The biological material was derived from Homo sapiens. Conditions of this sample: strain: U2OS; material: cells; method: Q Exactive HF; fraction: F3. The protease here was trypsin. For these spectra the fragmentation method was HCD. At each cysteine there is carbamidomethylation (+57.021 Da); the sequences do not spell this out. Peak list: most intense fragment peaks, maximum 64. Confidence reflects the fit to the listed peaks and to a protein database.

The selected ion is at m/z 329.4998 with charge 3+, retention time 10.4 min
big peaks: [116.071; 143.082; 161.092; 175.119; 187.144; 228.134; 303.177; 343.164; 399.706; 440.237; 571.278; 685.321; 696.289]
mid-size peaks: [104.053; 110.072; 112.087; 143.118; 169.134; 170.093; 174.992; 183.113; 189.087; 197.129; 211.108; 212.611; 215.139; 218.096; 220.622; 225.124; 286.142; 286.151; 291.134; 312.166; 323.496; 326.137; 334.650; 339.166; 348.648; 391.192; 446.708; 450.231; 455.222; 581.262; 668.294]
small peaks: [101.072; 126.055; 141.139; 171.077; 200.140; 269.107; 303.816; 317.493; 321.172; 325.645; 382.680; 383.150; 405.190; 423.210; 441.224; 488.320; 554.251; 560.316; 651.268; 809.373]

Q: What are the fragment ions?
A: 175.119 y1+; 303.177 y2+; 440.237 y3+; 220.622 y3++; 571.278 y4+; 286.142 y4++; 685.321 y5+; 343.164 y5++; 399.706 y6++; 450.231 y7++; 189.087 b2+; 286.151 y2-NH3+; 423.210 y3-NH3+; 554.251 y4-NH3+; 668.294 y5-NH3+; 334.650 y5-NH3++; 391.192 y6-NH3++; 441.224 y7-H2O++; 171.077 b2-H2O+; 161.092 a2+; 323.496 prec-H2O+++; 187.144 int(TL-CO); 197.129 int(TL-H2O); 200.140 int(LN-CO); 215.139 int(TL); 228.134 int(LN); 269.107 int(MH); 383.150 int(NMH); 101.072 immonium Q; 104.053 immonium M; 110.072 immonium H; 112.087 immonium R-NH3

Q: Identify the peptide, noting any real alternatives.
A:
1. STLNMHQR (prob. 99%)

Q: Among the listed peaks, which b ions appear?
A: b2.

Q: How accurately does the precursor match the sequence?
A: We calculate m/z 329.4994, so the error is +1.2 ppm.

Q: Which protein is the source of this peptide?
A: Zinc finger protein 749 (ZNF749, O43361), residues 395 to 402.